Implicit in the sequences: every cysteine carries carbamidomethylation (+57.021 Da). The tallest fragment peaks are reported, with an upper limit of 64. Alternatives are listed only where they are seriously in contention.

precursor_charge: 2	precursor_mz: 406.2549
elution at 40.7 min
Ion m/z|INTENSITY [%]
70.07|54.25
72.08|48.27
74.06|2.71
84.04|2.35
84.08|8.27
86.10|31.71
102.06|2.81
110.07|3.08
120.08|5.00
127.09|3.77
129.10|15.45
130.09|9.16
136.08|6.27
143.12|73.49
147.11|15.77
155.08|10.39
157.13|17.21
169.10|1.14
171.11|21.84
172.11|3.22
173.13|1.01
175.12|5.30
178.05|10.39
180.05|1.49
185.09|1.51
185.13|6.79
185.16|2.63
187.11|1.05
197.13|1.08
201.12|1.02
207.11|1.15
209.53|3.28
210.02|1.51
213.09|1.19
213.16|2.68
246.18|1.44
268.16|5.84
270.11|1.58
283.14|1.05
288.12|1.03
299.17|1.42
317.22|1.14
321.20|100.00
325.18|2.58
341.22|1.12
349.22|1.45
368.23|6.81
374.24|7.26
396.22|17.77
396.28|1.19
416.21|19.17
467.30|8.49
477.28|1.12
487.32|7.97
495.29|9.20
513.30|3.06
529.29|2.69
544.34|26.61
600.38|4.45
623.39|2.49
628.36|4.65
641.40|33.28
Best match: AVPGLGAVK
Certainty: 99%
Runners-up: n/a
Theoretical neutral mass: 810.4963 Da | Precursor error: -1.3 ppm | Explained intensity: 79% | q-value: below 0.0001 | Source protein: Integration host factor (RAM_43155, A0A9R0UDS7) | Location: 49-57 | Stretches of unproven order: A1-V2
Explained peaks:
| m/z | ion |
|---|---|
| 70.07 | imm P |
| 72.08 | imm V |
| 84.08 | imm K-NH3 |
| 86.10 | imm L/I |
| 127.09 | internal PG-CO |
| 129.10 | y1-H2O |
| 130.09 | y1-NH3 |
| 143.12 | a2 |
| 147.11 | y1 |
| 155.08 | internal PG |
| 171.11 | b2 |
| 197.13 | internal VP |
| 246.18 | y2 |
| 268.16 | b3 |
| 299.17 | internal GLGA |
| 317.22 | y3 |
| 321.20 | y7++ |
| 325.18 | b4 |
| 341.22 | internal LGAV |
| 374.24 | y4 |
| 396.22 | internal PGLGA |
| 467.30 | a6 |
| 477.28 | b6-H2O |
| 487.32 | y5 |
| 495.29 | b6 |
| 544.34 | y6 |
| 641.40 | y7 |

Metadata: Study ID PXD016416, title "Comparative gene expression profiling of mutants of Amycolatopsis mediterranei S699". Origin (species): Amycolatopsis mediterranei S699. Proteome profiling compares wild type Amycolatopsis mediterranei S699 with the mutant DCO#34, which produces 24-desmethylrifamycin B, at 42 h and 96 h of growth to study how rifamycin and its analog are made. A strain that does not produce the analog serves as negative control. The digest was prepared with trypsin. Data acquired on Q Exactive.